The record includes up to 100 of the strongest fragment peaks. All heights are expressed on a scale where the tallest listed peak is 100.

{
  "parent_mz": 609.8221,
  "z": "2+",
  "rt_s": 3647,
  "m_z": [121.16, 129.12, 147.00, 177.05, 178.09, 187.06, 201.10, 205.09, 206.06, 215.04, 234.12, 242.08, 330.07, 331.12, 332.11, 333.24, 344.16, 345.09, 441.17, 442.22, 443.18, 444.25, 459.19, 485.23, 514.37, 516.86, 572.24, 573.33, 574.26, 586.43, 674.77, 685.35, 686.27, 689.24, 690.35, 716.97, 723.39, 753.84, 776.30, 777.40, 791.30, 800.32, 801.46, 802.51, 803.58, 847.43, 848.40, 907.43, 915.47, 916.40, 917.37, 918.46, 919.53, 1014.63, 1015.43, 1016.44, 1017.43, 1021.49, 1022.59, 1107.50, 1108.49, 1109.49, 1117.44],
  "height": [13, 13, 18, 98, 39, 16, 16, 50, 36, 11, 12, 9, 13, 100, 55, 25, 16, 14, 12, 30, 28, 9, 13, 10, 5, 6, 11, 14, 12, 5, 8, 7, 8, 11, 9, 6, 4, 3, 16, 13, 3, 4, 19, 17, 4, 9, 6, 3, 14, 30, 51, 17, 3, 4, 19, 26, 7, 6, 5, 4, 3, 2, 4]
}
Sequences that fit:
1) GFVDDIIQPSK 0.99
Formula: C55H87N13O18; Monoisotopic mass: 1217.6292 Da; Mass error: +0.4 ppm; Share of listed intensity explained: 38%; Cleavages seen: 9 of 10
Peak identities: 129.12 y1-H2O | 147.00 y1 | 177.05 a2 | 187.06 b2-H2O | 205.09 b2 | 234.12 y2 | 331.12 y3 | 441.17 y4-H2O | 442.22 y4-NH3 | 459.19 y4 | 572.24 y5 | 685.35 y6 | 800.32 y7 | 915.47 y8 | 1014.63 y9

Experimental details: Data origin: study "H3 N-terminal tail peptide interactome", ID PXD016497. The sample material stems from Xenopus laevis. Sample conditions: material: egg extract; extract: biotinylated H3.3 N-terminal tail peptide pull-down, streptavidin beads. The sample was digested using trypsin. The fragmentation method was HCD, and the measurements were made on Orbitrap Fusion. Fragment tolerance: 0.5 m/z.